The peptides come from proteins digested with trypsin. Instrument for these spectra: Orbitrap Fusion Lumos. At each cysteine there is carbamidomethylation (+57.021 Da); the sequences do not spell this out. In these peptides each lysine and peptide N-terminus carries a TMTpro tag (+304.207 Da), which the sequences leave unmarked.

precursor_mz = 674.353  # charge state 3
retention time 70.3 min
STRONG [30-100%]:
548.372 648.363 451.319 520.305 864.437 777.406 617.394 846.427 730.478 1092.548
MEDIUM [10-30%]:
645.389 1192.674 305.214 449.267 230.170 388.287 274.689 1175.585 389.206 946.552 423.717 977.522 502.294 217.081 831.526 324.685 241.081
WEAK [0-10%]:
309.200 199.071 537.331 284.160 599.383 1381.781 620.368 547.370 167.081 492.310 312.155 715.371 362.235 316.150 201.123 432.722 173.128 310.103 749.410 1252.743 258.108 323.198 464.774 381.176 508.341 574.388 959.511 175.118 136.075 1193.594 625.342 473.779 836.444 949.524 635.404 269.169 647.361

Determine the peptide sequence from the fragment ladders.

Precursor m/z 674.353 at 3+ works out to 2020.037 Da neutral mass.

y ions read from the C-terminal end; the starting point is water plus a proton (19.018):
y1 451.319: +432.301 = K(+304.21)
y2 548.372: +97.053 = P
y3 715.371: +166.999 = S(+79.97)
Gap between the last y ion and the whole peptide (MH+): 1305.67 = a gap, left open

Here is the b series, read from the N-terminus and starting from a proton (1.007):
b1 362.235: +361.228 = G with the terminal +304.21
b2 449.267: +87.032 = S
b3 520.305: +71.038 = A
b4 648.363: +128.058 = Q
b5 777.406: +129.043 = E
b6 864.437: +87.031 = S
b7 977.522: +113.085 = L/I
b8 1092.548: +115.026 = D
b9 1193.594: +101.046 = T

Across the two ladders, b 1193.594 to the complement of y 715.371: 113.09 = L/I

Sequence matched: GSAQESLDTIS[Phospho]PK (theoretical mass 2020.037 Da). Caveat: nothing in these steps tells L from I.

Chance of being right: 99%
Fragment ions: int. SL-CO 173.13, int. ES-H2O 199.07, int. SL 201.12, int. ES 217.08, int. QE 258.11, y2^2+ 274.69, whole tag 305.21, y3-H3PO4^2+ 309.20, int. SLD 316.15, b1 362.24, b2 449.27, y1 451.32, y6-H3PO4^2+ 473.78, a3 492.31, b3-H2O 502.29, b3 520.31, y2 548.37, y3-H3PO4 617.39, a4 620.37, b4 648.36, y3 715.37, y4-H3PO4 730.48, a5 749.41, b5 777.41, y5-H3PO4 831.53, a6 836.44, b6-H2O 846.43, b6 864.44, y6-H3PO4 946.55, a7 949.52, b7-H2O 959.51, b7 977.52, b8 1092.55, b9-H2O 1175.59, b9 1193.59